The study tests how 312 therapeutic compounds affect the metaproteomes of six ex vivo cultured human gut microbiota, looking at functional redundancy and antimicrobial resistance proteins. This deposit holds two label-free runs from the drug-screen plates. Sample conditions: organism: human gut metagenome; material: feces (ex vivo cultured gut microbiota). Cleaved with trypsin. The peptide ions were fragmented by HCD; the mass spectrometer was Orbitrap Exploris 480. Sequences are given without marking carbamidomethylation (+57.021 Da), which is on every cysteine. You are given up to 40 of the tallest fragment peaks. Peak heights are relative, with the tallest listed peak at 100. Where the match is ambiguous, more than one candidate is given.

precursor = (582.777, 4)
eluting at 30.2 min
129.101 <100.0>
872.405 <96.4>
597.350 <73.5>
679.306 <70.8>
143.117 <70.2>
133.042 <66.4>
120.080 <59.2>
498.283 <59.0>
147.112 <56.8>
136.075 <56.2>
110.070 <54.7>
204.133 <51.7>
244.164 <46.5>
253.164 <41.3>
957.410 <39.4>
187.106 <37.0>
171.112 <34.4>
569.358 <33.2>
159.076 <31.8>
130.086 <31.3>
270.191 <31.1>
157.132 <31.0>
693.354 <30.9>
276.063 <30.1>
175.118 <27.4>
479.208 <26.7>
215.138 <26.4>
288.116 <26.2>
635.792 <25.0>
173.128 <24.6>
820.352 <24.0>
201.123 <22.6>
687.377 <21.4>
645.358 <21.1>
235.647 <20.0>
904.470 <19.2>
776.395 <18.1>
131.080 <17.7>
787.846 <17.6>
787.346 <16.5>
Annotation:
- 110.070: imm(H)
- 129.101: y1-H2O
- 130.086: y1-NH3
- 131.080: internal SA-CO
- 133.042: imm(C(cam))
- 147.112: y1
- 159.076: internal SA
- 175.118: b3-H2O²⁺
- 187.106: y2-NH3
- 204.133: y2
- 253.164: b2-NH3
- 270.191: b2
- 276.063: internal CD
- 288.116: internal SAE
- 479.208: y8²⁺
- 498.283: b4
- 569.358: a5
- 597.350: b5
- 635.792: y11²⁺
- 679.306: y12²⁺
- 820.352: y7
- 872.405: b7
- 957.410: y8
Suggested sequence: LRPMVCDVSAELHQQCAEGK (0.99)
Mods: only the fixed ones | Intensity explained: 66% | Precursor neutral mass: 2327.079 Da | Order not shown by the fragments: L1-R2, P3-M4, C6-D7, A10-L12, Q14-E18